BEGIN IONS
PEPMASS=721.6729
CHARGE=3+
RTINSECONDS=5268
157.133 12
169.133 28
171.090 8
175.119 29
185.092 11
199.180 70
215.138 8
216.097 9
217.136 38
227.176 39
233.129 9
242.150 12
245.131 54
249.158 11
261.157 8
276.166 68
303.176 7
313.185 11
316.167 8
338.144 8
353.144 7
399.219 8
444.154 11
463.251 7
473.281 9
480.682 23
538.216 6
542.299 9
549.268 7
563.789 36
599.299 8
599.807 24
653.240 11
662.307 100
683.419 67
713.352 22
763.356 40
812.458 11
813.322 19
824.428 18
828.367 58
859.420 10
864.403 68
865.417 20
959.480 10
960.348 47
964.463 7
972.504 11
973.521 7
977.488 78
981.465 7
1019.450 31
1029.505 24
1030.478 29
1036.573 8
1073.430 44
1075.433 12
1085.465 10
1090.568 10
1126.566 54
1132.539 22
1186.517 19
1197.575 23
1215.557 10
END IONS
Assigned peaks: 175.119 y1+, 276.166 y2+, 662.307 y6+, 763.356 y7+, 864.403 y8+, 977.488 y9+, 1090.568 y10+, 338.144 b3+, 813.322 b7+, 960.348 b8+, 480.682 b8++, 1073.430 b9+, 1186.517 b10+, 959.480 y9-H2O+
Proposed peptide: AEHMETNM[Oxidation]LILTTPSSDTR, 75% / AEHM[Oxidation]ETNMLILTTPSSDTR, 20%
Precursor neutral mass: 2161.997 Da

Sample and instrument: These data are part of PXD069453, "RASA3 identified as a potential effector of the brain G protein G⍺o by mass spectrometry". Taxonomy: Mus musculus. Digestion enzyme: trypsin. Mass spectrometer used: Q Exactive Plus.